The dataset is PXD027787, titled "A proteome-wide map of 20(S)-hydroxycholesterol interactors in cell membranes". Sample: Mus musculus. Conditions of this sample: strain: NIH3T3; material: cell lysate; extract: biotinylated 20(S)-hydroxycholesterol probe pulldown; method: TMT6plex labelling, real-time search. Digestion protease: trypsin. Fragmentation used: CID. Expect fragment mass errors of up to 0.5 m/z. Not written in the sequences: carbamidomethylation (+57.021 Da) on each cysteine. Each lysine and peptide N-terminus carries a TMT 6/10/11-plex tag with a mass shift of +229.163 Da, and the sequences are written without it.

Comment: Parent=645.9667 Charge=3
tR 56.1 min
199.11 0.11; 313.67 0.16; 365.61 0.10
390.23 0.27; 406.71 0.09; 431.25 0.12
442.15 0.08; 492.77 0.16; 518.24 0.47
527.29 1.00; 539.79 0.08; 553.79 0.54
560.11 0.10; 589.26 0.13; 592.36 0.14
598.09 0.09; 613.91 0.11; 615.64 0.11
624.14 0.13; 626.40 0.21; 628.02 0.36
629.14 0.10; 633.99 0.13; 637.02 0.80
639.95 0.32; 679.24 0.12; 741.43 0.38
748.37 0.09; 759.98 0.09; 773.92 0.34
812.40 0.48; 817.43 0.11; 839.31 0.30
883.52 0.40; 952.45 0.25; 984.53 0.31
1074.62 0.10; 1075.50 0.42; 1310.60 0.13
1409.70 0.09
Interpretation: DSCSCLTAADVHSAGR (confident)
Elemental formula: C73[13C]4H127N24[15N]O29S2
Calculated mass: 1934.8777 Da
Explained intensity: 63%
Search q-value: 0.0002
Organism: Mus musculus
Observed mass: 1934.878 Da
Order taken from the database: D1-C3, A14-R16
Fragment annotation: y6++ at 313.67; y4 at 390.23; y8++ at 406.71; y9++ at 442.15; y10++ at 492.77; y5 at 527.29; b8-H2O++ at 553.79; b9-H2O++ at 589.26; b3 at 592.36; y6 at 626.40; prec-H2O+++ at 639.95; b4 at 679.24; y7 at 741.43; b12++ at 773.92; y8 at 812.40; b13++ at 817.43; b5 at 839.31; y9 at 883.52; b6 at 952.45; y10 at 984.53; b10 at 1310.60; b11 at 1409.70